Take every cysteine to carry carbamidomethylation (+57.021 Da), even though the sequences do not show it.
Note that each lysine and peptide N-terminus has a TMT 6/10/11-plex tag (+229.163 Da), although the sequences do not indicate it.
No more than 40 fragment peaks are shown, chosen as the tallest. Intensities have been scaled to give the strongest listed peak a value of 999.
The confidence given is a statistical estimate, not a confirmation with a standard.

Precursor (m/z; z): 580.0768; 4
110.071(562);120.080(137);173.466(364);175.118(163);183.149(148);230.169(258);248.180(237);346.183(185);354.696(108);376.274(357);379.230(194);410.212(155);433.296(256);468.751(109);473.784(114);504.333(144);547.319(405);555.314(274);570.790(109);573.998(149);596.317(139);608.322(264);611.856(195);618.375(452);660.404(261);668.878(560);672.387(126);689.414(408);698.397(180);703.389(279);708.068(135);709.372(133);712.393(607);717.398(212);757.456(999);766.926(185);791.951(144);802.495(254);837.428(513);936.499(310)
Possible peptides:
- TKEEYINSHPLTASLR, 0.99
Chemical formula: C97[13C]8H171N25[15N]2O31; Intensity explained: 45%; Bonds covered: 9 of 15; Protein match: Adenylyl-sulfate kinase (CTHT_0059340, G0SEQ6); Organism: Chaetomium thermophilum; Observed mass: 2316.278 Da
Peak labels:
110.071(562) = H immonium;120.080(137) = ?;173.466(364) = ?;175.118(163) = y1;183.149(148) = ?;230.169(258) = tag ion;248.180(237) = ?;346.183(185) = ?;354.696(108) = ?;376.274(357) = ?;379.230(194) = y7^2;410.212(155) = ?;433.296(256) = ?;468.751(109) = ?;473.784(114) = b4^2;504.333(144) = ?;547.319(405) = y5;555.314(274) = b5^2;570.790(109) = ?;573.998(149) = ?;596.317(139) = ?;608.322(264) = ?;611.856(195) = b6^2;618.375(452) = ?;660.404(261) = y6;668.878(560) = b7^2;672.387(126) = ?;689.414(408) = ?;698.397(180) = ?;703.389(279) = b8-H2O^2;708.068(135) = ?;709.372(133) = ?;712.393(607) = b8^2;717.398(212) = ?;757.456(999) = y7;766.926(185) = ?;791.951(144) = ?;802.495(254) = ?;837.428(513) = ?;936.499(310) = ?

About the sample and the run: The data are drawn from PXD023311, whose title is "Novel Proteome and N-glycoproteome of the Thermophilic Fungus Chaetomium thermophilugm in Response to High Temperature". The sample analysed here came from Thermochaetoides thermophila. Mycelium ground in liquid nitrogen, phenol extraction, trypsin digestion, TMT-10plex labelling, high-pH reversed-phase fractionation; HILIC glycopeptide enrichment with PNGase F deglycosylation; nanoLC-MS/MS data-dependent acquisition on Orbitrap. The sample: strain: CGMCC 3.17990; material: mycelium; medium: CCM medium; time: 3 days growth; temperature: 30, 50 and 55 °C mixed in one TMT set; fraction: 14. The digest was prepared with trypsin. The instrument in this experiment was Q Exactive Plus; ions were fragmented by HCD.